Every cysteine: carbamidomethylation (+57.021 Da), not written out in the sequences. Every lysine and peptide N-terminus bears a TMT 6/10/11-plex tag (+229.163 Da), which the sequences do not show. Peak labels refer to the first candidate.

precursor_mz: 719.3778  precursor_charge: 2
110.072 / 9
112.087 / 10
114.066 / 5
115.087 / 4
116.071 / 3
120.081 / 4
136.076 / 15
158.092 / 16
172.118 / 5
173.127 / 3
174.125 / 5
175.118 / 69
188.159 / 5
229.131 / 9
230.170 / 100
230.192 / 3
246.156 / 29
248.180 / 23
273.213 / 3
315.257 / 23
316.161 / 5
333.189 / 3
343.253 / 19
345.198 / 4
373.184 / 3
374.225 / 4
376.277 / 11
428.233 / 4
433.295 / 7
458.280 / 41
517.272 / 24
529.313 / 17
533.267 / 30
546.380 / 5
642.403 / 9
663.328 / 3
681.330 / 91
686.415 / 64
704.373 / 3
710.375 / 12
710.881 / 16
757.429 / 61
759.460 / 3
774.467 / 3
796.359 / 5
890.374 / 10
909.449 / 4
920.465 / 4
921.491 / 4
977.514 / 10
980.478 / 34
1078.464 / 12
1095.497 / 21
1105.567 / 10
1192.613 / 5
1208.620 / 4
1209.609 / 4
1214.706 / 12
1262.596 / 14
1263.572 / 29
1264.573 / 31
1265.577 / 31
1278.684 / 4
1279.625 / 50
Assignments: 175.118 -> y1, 246.156 -> y2, 333.189 -> y3, 681.330 -> y7, 796.359 -> y8, 909.449 -> y9, 980.478 -> y10, 1095.497 -> y11, 343.253 -> b1, 458.280 -> b2, 529.313 -> b3, 642.403 -> b4, 757.429 -> b5, 977.514 -> b7, 1105.567 -> b9, 1192.613 -> b10, 158.092 -> y1-17, 229.131 -> y2-17, 316.161 -> y3-17, 373.184 -> y4-17, 663.328 -> y7-18, 1078.464 -> y11-17, 315.257 -> a1, 710.375 -> precursor-18^2, 112.087 -> Imm-R-17, 136.076 -> Imm-Y, 230.170 -> cleaved tag, 710.881 -> precursor-18^2 M+1
Candidate sequences:
  IDAIDYGAGSAR, very high
Modifications: only the fixed ones; Molecular formula: C59[13C]4H101N16[15N]O21; Theoretical neutral mass: 1436.7462 Da; Explained intensity: 60%; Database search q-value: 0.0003; Order taken from the database: Y6-G7, A8-G9

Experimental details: Sample: Qipengyuania flava. The study asks how the cold-seep bacterium Erythrobacter flavus 21-3, which lacks the Sox complex, oxidises thiosulfate and makes zero-valent sulfur. TMT proteomics compared cells grown in 2216E medium with or without 40 mM thiosulfate, harvested at 18 h and 36 h, in three biological replicates. Candidate genes were then tested with knockout mutants. Experimental condition: strain: 21-3; genome: CP032228; material: cells; genotype: wild type; medium: 2216E marine broth in artificial seawater. Digestion of the proteins employed trypsin. Fragmentation: HCD; instrument: Q Exactive Plus.